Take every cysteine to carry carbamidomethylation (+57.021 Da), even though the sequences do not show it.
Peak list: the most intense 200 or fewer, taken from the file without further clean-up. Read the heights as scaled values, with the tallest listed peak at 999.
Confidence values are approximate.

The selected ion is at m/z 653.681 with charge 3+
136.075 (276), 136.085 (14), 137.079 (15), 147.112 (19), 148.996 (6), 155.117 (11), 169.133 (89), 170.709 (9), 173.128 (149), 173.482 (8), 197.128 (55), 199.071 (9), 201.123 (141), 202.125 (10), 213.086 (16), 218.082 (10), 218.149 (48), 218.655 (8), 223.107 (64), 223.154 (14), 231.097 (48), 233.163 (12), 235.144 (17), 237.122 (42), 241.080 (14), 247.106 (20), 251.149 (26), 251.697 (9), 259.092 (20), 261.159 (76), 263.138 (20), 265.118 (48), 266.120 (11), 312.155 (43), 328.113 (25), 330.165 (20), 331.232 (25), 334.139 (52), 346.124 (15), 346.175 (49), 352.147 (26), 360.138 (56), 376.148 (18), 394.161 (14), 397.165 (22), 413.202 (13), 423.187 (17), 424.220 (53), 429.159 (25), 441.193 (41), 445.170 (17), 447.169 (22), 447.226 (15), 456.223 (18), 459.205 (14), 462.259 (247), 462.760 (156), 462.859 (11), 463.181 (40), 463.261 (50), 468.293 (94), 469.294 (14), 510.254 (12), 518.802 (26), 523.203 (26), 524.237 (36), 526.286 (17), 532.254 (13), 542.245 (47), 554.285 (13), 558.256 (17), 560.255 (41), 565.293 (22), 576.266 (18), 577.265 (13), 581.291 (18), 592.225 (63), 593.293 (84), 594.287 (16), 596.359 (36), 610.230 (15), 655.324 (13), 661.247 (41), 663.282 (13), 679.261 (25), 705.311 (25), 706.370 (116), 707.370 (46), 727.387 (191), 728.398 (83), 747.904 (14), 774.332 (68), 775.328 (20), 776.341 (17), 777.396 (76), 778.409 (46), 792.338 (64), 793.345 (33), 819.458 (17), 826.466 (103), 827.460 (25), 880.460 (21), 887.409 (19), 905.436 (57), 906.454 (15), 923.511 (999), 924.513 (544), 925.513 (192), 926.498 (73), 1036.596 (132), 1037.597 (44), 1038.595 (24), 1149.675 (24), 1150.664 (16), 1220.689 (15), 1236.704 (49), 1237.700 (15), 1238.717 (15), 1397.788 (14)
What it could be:
1. LSYTEESLLPVMQHLAK	0.99
Modified residues: none; Formula: C88H143N21O27S; Bond coverage: 12 of 16; Organism: Homo sapiens
Assigned peaks: 923.511 [y8] | 924.513 [y8 13C] | 136.075 [imm. Y] | 462.259 [y8 2+] | 925.513 [y8 13C2] | 727.387 [y6] | 462.760 [y8 2+ 13C] | 173.128 [a2] | 201.123 [b2] | 1036.596 [y9] | 706.370 [int. PVMQHL] | 826.466 [y7] | 468.293 [y4] | 169.133 [int. PV-CO] | 728.398 [y6 13C] | 792.338 [b7-H2O] | 360.138 [int. TEE] | 197.128 [int. PV] | 334.139 [int. SYT-H2O] | 463.261 [y8 2+ 13C2] | 1236.704 [y11] | 346.175 [b3-H2O] | 231.097 [int. TE] | 218.149 [y2] | 265.118 [int. YT] | 707.370 [int. PVMQHL 13C] | 1037.597 [y9 13C] | 312.155 [int. ESL-H2O] | 237.122 [int. YT-CO] | 793.345 [b7-H2O 13C] | 251.149 [int. HL] | 523.203 [int. YTEE] | 352.147 [int. SYT] | 518.802 [y9 2+] | 328.113 [int. EES-H2O] | 331.232 [y3] | 705.311 [b6-H2O] | 1149.675 [y10] | 1038.595 [y9 13C2] | 397.165 [int. MQH] | 447.169 [int. TEES] | 247.106 [int. YT-H2O] | 259.092 [int. EE] | 330.165 [int. ESL] | 147.112 [y1] | 376.148 [int. YTE-H2O] | 456.223 [int. PVMQ] | 576.266 [b5-H2O] | 213.086 [int. TE-H2O] | 346.124 [int. EES] | 137.079 [imm. Y 13C] | 1237.700 [y11 13C] | 447.226 [b4-H2O] | 241.080 [int. EE-H2O] | 394.161 [int. YTE] | 747.904 [y13 2+] | 469.294 [y4 13C] | 459.205 [int. EESL] | 223.154 [int. HL-CO] | 577.265 [b5-H2O 13C] | 266.120 [int. YT 13C] | 202.125 [b2 13C]

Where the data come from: Source organism: Homo sapiens. Conditions of this sample: strain: K562; treatment: none (nuclear proteome); extract: nuclear extract, FASP digest; method: label-free, SAX fractionation; fraction: SAX pH 5. Dissociation method: HCD.